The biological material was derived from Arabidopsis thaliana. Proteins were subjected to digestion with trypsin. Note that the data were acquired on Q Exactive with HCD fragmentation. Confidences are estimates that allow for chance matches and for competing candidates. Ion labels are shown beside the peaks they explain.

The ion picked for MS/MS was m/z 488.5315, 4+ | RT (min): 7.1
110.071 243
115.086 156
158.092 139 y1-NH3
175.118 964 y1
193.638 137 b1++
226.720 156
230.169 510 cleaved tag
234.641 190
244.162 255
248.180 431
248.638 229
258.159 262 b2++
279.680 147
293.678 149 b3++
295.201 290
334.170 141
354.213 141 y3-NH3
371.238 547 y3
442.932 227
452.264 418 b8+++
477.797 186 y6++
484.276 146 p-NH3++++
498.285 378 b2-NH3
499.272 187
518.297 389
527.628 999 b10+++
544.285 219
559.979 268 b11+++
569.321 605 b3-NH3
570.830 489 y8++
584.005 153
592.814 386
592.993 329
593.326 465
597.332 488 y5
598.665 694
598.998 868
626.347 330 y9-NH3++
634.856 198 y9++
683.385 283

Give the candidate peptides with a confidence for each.
[TMT6plex]-REAPQGEK[TMT6plex]PEPVR
Probability correct: 99%